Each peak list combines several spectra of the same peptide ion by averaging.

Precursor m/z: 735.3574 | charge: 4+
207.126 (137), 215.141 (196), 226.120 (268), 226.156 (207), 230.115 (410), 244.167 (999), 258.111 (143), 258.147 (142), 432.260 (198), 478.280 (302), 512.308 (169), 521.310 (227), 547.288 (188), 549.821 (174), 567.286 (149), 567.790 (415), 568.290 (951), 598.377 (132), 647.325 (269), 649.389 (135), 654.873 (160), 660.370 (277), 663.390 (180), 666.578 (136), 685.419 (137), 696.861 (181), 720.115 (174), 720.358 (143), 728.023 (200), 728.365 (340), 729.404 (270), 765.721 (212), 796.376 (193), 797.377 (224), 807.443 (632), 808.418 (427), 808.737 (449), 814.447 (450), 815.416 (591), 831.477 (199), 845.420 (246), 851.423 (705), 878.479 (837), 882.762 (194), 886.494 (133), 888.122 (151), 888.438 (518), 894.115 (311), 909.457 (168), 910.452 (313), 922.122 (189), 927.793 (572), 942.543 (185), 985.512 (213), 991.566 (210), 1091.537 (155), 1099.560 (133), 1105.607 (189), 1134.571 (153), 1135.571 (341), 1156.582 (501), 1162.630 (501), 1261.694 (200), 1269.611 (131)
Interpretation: LTQE(+43.99)QLDNFRQEVHGNGLSSYPHPK
Match confidence: 0.80
Could also be: LTQEQLDNFRQE(+43.99)VHGNGLSSYPHPK (confidence 0.20)
Protein: Pyruvate dehydrogenase E1 component (aceE, P0AFG8)
Residues: 158-182
Fragment annotation for the first candidate:
215.141,b2
226.156,y2-18
244.167,y2
258.147,GLS internal
478.280,y4
647.325,y12^2
696.861,y13^2
728.023,y19^3
728.365,y19^3 M+1
765.721,y20^3
815.416,y7
985.512,y9
1091.537,y19^2
1099.560,y10
1156.582,y11

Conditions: The biological material was derived from Escherichia coli. Method used for fragmentation: HCD.